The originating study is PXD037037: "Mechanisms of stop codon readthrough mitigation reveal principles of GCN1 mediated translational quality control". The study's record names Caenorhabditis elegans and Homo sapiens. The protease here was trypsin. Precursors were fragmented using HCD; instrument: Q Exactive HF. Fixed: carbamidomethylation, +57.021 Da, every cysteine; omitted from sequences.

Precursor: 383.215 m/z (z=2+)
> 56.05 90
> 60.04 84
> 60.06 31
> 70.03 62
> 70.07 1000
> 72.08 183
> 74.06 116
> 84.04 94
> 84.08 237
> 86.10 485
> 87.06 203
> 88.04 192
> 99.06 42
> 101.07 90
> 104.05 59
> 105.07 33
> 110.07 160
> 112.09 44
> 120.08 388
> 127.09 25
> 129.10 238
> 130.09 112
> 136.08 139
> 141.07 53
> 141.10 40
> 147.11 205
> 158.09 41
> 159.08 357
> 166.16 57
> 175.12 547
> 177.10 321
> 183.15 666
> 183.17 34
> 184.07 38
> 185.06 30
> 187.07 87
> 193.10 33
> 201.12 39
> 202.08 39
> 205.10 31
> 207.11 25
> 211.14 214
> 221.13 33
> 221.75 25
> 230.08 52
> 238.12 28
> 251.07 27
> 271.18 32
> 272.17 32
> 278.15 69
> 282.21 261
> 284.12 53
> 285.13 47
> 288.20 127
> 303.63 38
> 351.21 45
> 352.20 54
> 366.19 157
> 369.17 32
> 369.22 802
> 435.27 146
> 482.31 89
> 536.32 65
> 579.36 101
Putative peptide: DAPLPPR (prob. 0.98)
Mods: none
Elemental formula: C34H56N10O10
Theoretical neutral mass: 764.4181 Da
Intensity explained: 52%
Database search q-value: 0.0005
Protein: Protein YIF1A (YIF1A, O95070)
Organism: Homo sapiens
Observed mass: 764.415 Da
Residues whose order the peaks leave open: D1-A2
Identified fragments:
m/z 175.12: y1
m/z 272.17: y2
m/z 369.22: y3
m/z 482.31: y4
m/z 579.36: y5
m/z 187.07: b2
m/z 284.12: b3
m/z 158.09: y1-NH3
m/z 351.21: y3-H2O
m/z 352.20: y3-NH3
m/z 88.04: a1
m/z 159.08: a2
m/z 183.15: internal-PL-CO
m/z 211.14: internal-PL
m/z 70.07: Imm-P
m/z 86.10: Imm-L/I
m/z 112.09: Imm-R-NH3